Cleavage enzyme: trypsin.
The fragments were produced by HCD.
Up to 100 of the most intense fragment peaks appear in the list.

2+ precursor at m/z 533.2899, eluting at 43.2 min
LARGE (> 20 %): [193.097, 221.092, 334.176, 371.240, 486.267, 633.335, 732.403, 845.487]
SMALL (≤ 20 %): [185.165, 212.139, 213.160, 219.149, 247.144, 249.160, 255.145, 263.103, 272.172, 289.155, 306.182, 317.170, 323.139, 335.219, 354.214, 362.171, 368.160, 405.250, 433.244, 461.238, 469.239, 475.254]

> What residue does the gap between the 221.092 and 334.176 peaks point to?
The interval measures 113.084 and matches leucine or isoleucine (L/I), residue mass 113.084.

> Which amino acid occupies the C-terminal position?
Arginine [R].

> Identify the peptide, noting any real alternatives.
GYIVFDVPR (prob. 99%)

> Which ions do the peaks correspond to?
int IV-CO at 185.165 | a2 at 193.097 | int IV at 213.160 | int VF-CO at 219.149 | b2 at 221.092 | int VF at 247.144 | y2-NH3 at 255.145 | int FD at 263.103 | y2 at 272.172 | a3 at 306.182 | y5++ at 317.170 | b3 at 334.176 | y3-NH3 at 354.214 | int VFD at 362.171 | y3 at 371.240 | a4 at 405.250 | b4 at 433.244 | int VFDV at 461.238 | y4-NH3 at 469.239 | int IVFD at 475.254 | y4 at 486.267 | y5 at 633.335 | y6 at 732.403 | y7 at 845.487

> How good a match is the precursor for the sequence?
The calculated m/z is 533.2900, so the error is -0.2 ppm.

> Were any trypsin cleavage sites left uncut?
Zero.

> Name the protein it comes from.
DUF4352 domain-containing protein (CT1966, Q8KB32), residues 137 to 145.

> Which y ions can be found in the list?
y2, y3, y4, y5, y6 and y7.